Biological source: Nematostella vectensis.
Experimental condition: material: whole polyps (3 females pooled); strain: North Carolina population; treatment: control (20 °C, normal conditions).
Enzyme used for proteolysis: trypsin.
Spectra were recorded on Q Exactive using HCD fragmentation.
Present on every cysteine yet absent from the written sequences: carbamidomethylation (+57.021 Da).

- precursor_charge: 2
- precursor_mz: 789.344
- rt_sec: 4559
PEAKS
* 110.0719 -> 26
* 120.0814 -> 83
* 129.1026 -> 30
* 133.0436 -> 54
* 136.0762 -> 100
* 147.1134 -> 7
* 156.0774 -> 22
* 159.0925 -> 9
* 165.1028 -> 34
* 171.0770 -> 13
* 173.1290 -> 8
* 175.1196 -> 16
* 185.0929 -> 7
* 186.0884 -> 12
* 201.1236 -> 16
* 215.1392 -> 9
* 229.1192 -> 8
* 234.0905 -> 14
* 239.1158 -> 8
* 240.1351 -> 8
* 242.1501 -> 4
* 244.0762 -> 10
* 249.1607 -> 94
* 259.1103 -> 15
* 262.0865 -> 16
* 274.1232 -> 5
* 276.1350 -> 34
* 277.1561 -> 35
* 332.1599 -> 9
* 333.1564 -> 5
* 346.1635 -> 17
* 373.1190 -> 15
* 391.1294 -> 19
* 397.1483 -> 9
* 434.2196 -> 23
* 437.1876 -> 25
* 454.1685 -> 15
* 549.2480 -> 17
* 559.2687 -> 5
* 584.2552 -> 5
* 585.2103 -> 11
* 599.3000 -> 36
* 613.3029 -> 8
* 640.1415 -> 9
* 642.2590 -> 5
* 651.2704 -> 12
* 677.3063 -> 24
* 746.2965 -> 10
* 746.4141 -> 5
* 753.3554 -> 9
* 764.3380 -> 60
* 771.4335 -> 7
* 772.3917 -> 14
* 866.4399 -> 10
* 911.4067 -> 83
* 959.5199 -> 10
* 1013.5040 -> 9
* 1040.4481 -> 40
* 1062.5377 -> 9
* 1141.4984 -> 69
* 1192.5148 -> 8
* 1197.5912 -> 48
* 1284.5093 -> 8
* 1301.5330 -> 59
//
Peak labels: 120.0814: immonium F; 133.0436: immonium C(cam); 136.0762: immonium Y; 175.1196: y1; 234.0905: internal CT-CO; 244.0762: internal CT-H2O; 249.1607: a2; 262.0865: internal CT; 274.1232: internal LC; 277.1561: b2; 373.1190: internal CTE-H2O; 391.1294: internal CTE; 434.2196: y3; 437.1876: b3; 549.2480: y4; 642.2590: y10-H2O++; 651.2704: y10++; 677.3063: y5; 764.3380: y6; 911.4067: y7; 1040.4481: y8; 1141.4984: y9; 1284.5093: y10-NH3; 1301.5330: y10
Candidate peptides:
  YLCTEFSQDCVR | 99%
Mods: only the fixed ones
Elemental formula: C66H100N18O23S2
Matched intensity: 62%
Bonds covered: 9 of 11
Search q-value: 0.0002
Organism: Nematostella vectensis
Precursor neutral mass: 1576.673 Da